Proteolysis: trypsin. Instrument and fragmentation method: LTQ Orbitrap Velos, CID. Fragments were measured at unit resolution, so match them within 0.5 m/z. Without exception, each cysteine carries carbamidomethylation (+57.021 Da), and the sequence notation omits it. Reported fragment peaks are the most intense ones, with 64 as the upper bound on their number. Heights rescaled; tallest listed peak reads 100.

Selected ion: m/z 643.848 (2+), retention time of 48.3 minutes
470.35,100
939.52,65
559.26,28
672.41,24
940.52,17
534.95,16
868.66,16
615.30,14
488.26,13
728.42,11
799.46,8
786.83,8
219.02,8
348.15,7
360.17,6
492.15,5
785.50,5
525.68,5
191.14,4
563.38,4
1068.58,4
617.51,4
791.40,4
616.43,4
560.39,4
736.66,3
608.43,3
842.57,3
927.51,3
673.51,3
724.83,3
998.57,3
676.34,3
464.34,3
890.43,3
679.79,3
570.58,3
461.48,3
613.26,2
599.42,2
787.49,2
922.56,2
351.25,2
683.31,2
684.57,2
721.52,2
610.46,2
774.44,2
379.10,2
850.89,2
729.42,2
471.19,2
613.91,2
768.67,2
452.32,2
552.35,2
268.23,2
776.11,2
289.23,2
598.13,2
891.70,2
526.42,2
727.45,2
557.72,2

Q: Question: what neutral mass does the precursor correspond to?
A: Evaluating 2 × (m/z − 1.00728) gives 1285.681 Da.

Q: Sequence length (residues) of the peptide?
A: The peptide has 12 residues.

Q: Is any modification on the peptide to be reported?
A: Nope.

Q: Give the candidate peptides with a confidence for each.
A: AFEPGLLAQANR (confident, 99%)

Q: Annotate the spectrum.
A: 360.17: y3; 488.26: y4; 559.26: y5; 672.41: y6; 785.50: y7; 842.57: y8; 939.52: y9; 1068.58: y10; 534.95: y10^2; 608.43: y11^2; 219.02: b2; 348.15: b3; 615.30: b6; 728.42: b7; 799.46: b8; 927.51: b9; 998.57: b10; 922.56: y9-NH3; 191.14: a2; 470.35: y9^2 or y4-H2O; 560.39: y5+i; 616.43: b6+i; 673.51: y6+i; 729.42: b7+i; 940.52: y9+i

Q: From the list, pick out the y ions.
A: y3, y4, y5, y6, y7, y8, y9, y10 and y11.